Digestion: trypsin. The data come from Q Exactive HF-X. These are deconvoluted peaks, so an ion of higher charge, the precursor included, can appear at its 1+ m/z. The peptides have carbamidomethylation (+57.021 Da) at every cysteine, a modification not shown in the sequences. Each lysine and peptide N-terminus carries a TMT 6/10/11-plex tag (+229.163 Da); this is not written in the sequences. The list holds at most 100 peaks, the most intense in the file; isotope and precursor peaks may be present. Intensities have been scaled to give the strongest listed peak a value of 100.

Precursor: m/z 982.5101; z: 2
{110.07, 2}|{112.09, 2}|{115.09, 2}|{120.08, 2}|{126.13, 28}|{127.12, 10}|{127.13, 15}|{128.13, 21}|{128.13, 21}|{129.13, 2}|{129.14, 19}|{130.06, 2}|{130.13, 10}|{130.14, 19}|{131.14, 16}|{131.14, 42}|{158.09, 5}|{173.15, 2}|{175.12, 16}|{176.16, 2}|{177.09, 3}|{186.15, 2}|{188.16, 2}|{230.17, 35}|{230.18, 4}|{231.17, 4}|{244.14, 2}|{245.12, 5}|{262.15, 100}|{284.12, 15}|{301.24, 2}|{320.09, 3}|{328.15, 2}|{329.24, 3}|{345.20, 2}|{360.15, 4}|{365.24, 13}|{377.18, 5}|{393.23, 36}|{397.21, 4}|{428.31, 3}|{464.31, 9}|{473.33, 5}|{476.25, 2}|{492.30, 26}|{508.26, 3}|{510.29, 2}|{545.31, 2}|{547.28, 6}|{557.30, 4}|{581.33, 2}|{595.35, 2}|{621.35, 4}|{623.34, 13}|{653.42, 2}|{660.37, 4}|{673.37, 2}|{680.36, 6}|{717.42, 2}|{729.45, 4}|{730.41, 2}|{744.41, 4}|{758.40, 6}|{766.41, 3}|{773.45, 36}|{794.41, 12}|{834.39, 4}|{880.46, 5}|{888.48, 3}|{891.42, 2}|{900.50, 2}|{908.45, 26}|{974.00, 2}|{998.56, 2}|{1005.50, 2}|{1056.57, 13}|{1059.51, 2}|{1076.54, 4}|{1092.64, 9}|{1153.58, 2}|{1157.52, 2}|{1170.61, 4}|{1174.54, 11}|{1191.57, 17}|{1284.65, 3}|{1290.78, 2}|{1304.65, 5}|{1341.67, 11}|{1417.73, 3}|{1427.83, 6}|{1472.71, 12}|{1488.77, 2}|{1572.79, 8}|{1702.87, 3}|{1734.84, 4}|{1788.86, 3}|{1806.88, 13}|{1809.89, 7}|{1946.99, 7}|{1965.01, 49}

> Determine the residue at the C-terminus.
R (arginine).

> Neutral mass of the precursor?
1963.006 Da, calculated as (m/z − 1.00728) × 2.

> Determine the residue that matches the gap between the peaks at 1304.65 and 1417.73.
The distance between the peaks is 113.08, which fits the residue mass of leucine or isoleucine (L/I), 113.08.

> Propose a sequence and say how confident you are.
YVMGNNPADLLAVDSR (confidence 0.99)

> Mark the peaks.
112.09 is imm(R-NH3) | 126.13 is reporter | 127.12 is reporter | 127.13 is reporter | 128.13 is reporter | 128.13 is reporter | 129.13 is reporter | 129.14 is reporter | 130.13 is reporter | 130.14 is reporter | 131.14 is reporter | 131.14 is reporter | 158.09 is y1-NH3 | 175.12 is y1 | 230.17 is whole tag | 231.17 is whole tag iso1 | 244.14 is y2-H2O | 245.12 is y2-NH3 | 262.15 is y2 | 284.12 is int(PAD) | 360.15 is y3-NH3 | 365.24 is a1 | 377.18 is y3 | 393.23 is b1 | 397.21 is int(PADL) | 464.31 is a2 | 476.25 is y4 | 492.30 is b2 | 510.29 is int(PADLL) | 547.28 is y5 | 581.33 is int(PADLLA) | 595.35 is a3 | 623.34 is b3 | 660.37 is y6 | 680.36 is b4 | 766.41 is a5 | 773.45 is y7 | 794.41 is b5 | 880.46 is a6 | 888.48 is y8 | 891.42 is b6-NH3 | 908.45 is b6 | 974.00 is p-NH3++ | 1005.50 is b7 | 1056.57 is y10 | 1059.51 is b8-NH3 | 1076.54 is b8 | 1153.58 is y11-NH3 | 1170.61 is y11 | 1174.54 is b9-NH3 | 1191.57 is b9 | 1284.65 is y12 | 1304.65 is b10 | 1341.67 is y13 | 1417.73 is b11 | 1472.71 is y14 | 1488.77 is b12 | 1702.87 is b14

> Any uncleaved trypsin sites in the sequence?
It has none.

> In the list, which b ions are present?
b1, b2, b3, b4, b5, b6, b7, b8, b9, b10, b11, b12 and b14.

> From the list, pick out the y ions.
y1, y2, y3, y4, y5, y6, y7, y8, y10, y11, y12, y13 and y14.

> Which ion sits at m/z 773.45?
m/z 773.45, ion y7, the last 7 residues (LLAVDSR), charge 1+.